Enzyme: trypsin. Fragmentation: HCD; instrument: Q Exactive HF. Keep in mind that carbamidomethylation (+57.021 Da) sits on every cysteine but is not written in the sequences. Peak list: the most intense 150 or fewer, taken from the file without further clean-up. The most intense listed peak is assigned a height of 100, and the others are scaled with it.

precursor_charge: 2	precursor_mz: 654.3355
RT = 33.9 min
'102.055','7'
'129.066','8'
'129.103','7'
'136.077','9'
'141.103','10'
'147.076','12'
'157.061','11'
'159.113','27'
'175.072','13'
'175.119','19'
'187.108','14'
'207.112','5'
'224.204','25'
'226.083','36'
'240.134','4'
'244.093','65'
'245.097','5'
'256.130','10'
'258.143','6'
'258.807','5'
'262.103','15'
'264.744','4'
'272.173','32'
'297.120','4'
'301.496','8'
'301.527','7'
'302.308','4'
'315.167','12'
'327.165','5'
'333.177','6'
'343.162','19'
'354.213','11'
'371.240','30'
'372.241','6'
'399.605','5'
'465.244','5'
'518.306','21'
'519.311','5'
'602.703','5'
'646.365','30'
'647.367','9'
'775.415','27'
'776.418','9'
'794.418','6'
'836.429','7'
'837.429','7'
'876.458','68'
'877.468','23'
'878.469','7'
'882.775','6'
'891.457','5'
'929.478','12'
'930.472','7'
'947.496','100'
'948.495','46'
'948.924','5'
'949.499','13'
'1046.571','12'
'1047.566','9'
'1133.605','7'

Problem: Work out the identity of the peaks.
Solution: 175.12: y1 +R, 371.24: y3 +PV, 518.31: y4 +F, 646.37: y5 +Q, 775.42: y6 +E, 876.46: y7 +T, 947.50: y8 +A, 1046.57: y9 +V, 1133.61: y10 +S, 175.07: b2 +SS, 262.10: b3 +S, 354.21: y3-NH3, 929.48: y8-H2O, 465.24: y8-H2O^2, 157.06: b2-H2O, 244.09: b3-H2O, 343.16: b4-H2O, 147.08: a2, 159.11: internal-SV-CO, 187.11: internal-SV, 102.06: Imm-E, 245.10: b3-H2O M+1, 372.24: y3 M+1, 519.31: y4 M+1, 647.37: y5 M+1, 776.42: y6 M+1, 877.47: y7 M+1, 878.47: y7 M+2, 948.50: y8 M+1, 949.50: y8 M+2, 1047.57: y9 M+1

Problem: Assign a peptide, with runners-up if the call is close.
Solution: SSSVATEQFPVR - 0.99

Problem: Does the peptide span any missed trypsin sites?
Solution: None.

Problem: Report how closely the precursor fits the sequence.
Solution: Theoretical m/z 654.3331; mass error +3.6 ppm.

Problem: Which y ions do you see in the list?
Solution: y1, y3, y4, y5, y6, y7, y8, y9 and y10.